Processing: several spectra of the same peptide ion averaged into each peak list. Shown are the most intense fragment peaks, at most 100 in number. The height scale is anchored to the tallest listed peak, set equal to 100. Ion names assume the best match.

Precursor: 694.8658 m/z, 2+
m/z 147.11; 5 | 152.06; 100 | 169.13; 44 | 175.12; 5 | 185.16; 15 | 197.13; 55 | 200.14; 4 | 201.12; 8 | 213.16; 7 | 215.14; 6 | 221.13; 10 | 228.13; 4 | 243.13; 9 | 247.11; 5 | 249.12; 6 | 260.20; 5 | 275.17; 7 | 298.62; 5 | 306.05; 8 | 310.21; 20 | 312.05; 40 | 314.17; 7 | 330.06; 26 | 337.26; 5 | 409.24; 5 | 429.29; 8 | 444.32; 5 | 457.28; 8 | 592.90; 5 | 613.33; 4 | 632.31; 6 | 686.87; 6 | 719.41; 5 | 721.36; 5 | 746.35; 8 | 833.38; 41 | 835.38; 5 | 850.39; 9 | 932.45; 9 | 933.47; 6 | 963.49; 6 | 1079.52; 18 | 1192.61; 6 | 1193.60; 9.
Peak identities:
147.11	y1
275.17	y3
632.31	y6
746.35	y8
833.38	y9
932.45	y10
1079.52	y11
1192.61	y12
197.13	b2
310.21	b3
457.28	b4
169.13	a2
429.29	a4
1193.60	y12 M+1
Interpretation: PVIFVSGGPMEAGK, probability 0.99
Modifications: none
Chemical formula: C63H101N15O18S
Backbone bonds with an ion: 8 of 13
Stretches of unproven order: P1-V2, P9-E11, A12-G13

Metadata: The sample was taken from Escherichia coli. Fragment ions were generated by HCD.